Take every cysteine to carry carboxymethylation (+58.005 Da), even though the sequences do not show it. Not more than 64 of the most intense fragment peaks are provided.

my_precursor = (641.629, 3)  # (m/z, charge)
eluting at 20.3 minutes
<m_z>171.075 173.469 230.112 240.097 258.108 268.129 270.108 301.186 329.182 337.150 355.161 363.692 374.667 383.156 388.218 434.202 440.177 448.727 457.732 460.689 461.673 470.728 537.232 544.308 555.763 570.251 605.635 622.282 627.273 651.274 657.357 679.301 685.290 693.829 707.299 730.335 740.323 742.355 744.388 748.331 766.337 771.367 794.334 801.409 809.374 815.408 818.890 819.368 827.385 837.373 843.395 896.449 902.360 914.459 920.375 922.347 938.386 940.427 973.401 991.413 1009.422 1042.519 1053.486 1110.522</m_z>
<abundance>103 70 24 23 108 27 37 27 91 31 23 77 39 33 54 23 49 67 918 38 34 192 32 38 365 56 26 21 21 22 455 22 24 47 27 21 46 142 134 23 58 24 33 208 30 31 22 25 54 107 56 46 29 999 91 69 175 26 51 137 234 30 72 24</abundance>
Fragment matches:
ion	m/z
y3	301.186
y4	388.218
y6	544.308
y7	657.357
y7^2	329.182
y8	744.388
y9	801.409
y10	914.459
y10^2	457.732
y12	1042.519
y16^2	693.829
y17^2	742.355
y19^2	827.385
b3	270.108
b4	383.156
b5	440.177
b6	537.232
b8	707.299
b9	794.334
b11	938.386
b12	1009.422
y8-18^2	363.692
y10-18	896.449
y10-18^2	448.727
b11-18	920.375
b12-18	991.413
a4	355.161
a8	679.301
a9	766.337
int(P(+15.99)G)	171.075
int(P(+15.99)GS-18)	240.097
int(P(+15.99)GS)	258.108
int(GPP(+15.99))	268.129
Shortlist:
#1 DGPP(+15.99)GPP(+15.99)GSSGAP(+15.99)GSP(+15.99)GVSGPK (75%)

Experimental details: The sample analysed here came from Sus scrofa. Sample details: material: vocal fold; treatment: native (not decellularized). The proteins had been digested by trypsin. Source instrument: Orbitrap Fusion.